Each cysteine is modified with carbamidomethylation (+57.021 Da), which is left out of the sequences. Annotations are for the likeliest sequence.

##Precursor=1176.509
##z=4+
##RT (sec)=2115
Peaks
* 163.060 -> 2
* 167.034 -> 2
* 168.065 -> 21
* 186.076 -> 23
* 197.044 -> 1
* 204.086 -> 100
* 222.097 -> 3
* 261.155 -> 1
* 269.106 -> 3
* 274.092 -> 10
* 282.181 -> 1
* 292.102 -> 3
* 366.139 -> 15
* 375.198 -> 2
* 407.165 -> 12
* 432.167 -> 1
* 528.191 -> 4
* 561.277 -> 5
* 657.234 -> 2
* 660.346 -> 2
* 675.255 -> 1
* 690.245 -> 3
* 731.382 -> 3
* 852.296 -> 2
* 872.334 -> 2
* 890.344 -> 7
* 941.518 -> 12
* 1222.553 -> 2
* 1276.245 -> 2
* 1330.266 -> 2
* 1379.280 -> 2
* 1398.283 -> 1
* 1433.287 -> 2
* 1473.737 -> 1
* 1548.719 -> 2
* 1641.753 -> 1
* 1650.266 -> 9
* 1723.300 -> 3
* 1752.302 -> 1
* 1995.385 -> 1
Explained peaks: y3 at 261.155 | y4 at 375.198 | y5 at 561.277 | y6 at 660.346 | y7 at 731.382 | y9 at 941.518 | y14 at 1473.737 | b2 at 269.106 | b3 at 432.167 | b5 at 675.255 | b7 at 890.344 | b7-H2O at 872.334 | HexNAc-2H2O at 168.065 | HexNAc-H2O at 186.076 | HexNAc at 204.086 | HexHexNAc at 366.139 | Hex2HexNAc at 528.191 | Y4+++ at 1276.245 | Y0++ at 1548.719 | Y1++ at 1650.266 | Y1+Fuc++ at 1723.300 | internal PIA at 282.181
Putative peptide: MHYDQSQPPYYNVTAM(+15.99)NVPIAVWNGGK carrying about 1607 Da of N-glycan of unsettled composition - high, 90%
Neutral mass: 4702.007 Da

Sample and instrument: Protease used: trypsin. Acquired with HCD fragmentation.